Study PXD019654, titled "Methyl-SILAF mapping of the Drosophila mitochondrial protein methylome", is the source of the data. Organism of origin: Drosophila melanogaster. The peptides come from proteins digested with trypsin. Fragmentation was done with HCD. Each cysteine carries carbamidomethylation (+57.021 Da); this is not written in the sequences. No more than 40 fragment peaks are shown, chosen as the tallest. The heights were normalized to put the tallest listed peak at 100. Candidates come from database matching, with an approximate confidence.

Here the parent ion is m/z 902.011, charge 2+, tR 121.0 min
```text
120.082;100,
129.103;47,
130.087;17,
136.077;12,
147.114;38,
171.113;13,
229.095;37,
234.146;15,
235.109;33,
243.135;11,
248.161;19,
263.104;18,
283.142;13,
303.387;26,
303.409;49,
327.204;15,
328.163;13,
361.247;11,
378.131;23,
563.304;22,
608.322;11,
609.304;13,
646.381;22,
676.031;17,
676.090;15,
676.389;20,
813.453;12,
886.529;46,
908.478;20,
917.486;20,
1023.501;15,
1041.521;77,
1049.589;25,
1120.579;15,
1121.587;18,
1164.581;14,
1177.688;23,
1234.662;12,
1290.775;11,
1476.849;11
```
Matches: {"NGGVGQLKYPLLSDLTK": "almost certain"}
Modifications: none
Formula: C81H135N21O25
Monoisotopic mass: 1801.9938 Da
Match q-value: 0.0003
Measured neutral mass: 1802.007 Da
Order not shown by the fragments: N1-G3, G5-Q6, P10-L11, S13-D14
Peak labels: y1 at 147.114; y2 at 248.161; y3 at 361.247; y5 at 563.304; y6 at 676.389; y8 at 886.529; y9 at 1049.589; y10 at 1177.688; y11 at 1290.775; b3 at 229.095; b4 at 328.163; b9 at 917.486; y1-H2O at 129.103; y1-NH3 at 130.087; b7-H2O at 608.322; b7-NH3 at 609.304; imm. Y at 136.077